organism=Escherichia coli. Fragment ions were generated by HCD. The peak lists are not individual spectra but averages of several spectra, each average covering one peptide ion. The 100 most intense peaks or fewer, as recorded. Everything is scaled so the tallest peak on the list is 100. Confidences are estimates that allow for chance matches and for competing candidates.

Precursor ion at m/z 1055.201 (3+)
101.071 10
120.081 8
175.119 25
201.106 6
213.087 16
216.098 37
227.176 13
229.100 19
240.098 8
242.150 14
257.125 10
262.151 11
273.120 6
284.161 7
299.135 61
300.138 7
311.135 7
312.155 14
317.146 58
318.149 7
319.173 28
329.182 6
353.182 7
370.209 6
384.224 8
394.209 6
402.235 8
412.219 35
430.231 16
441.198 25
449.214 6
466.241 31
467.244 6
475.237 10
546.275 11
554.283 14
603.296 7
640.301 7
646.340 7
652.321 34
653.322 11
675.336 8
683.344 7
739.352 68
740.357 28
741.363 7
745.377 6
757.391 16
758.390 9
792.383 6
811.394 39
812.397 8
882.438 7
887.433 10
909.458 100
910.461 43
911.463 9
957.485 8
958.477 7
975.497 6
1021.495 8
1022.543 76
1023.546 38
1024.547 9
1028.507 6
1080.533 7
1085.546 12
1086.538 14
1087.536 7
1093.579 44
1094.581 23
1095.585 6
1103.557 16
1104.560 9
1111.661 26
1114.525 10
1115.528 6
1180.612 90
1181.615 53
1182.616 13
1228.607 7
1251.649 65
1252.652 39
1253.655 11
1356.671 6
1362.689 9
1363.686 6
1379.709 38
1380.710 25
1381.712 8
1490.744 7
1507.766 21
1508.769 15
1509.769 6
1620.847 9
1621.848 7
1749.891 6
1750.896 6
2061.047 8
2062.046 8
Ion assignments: 175.119: y1+ +R, 262.151: y2+ +S, 319.173: y3+ +G, 466.241: y4+ +F, 652.321: y5+ +W, 739.352: y6+ +S, 909.458: y8+ +VA, 1022.543: y9+ +I, 1093.579: y10+ +A, 1180.612: y11+ +S, 1251.649: y12+ +A, 1379.709: y13+ +Q, 1507.766: y14+ +Q, 1620.847: y15+ +L, 1749.891: y16+ +E, 2061.047: y19+ +PDV, 216.098: b2+ +TN, 317.146: b3+ +T, 430.231: b4+ +L, 757.391: b7+ +PMV, 975.497: b9+ +FA, 1103.557: b11+ +GA, 449.214: y4-NH3+, 792.383: y7-H2O+, 1362.689: y13-NH3+, 1490.744: y14-NH3+, 745.377: y14-H2O++, 299.135: b3-H2O+, 412.219: b4-H2O+, 887.433: b8-NH3+, 957.485: b9-H2O+, 1085.546: b11-H2O+, 1086.538: b11-NH3+, 402.235: a4+, 201.106: int PM-CO, 213.087: int PD, 229.100: int PM, 242.150: int LQ, 257.125: int QQ, 312.155: int PDV, 329.182: int NTL, 370.209: int LQQ, 441.198: int PDVE, 475.237: int PMVF, 546.275: int PMVFA, 554.283: int PDVEL, 603.296: int PMVFAG, 101.071: imm Q, 120.081: imm F, 300.138: b3-H2O+ M+1, 318.149: b3+ M+1, 467.244: y4+ M+1, 653.322: y5+ M+1, 740.357: y6+ M+1, 741.363: y6+ M+2, 758.390: b7+ M+1, 910.461: y8+ M+1, 911.463: y8+ M+2, 958.477: b9-H2O+ M+1, 1023.546: y9+ M+1, 1024.547: y9+ M+2, 1087.536: b11-NH3+ M+1, 1094.581: y10+ M+1, 1095.585: y10+ M+2, 1104.560: b11+ M+1, 1181.615: y11+ M+1, 1182.616: y11+ M+2, 1252.652: y12+ M+1, 1253.655: y12+ M+2, 1363.686: y13-NH3+ M+1, 1380.710: y13+ M+1, 1381.712: y13+ M+2, 1508.769: y14+ M+1, 1509.769: y14+ M+2, 1621.848: y15+ M+1, 1750.896: y16+ M+1, 2062.046: y19+ M+1
ID: TNTLPMVFAGAPDVELQQASAIVASWFGSR (prob. 99%)
Molecular formula: C142H219N37O43S
Monoisotopic mass: 3162.5808 Da
Matched intensity: 88%
Backbone bonds with an ion: 21 of 29
Order not shown by the fragments: T1-N2, P5-V7, F8-A9, G10-A11, P12-V14, V23-A24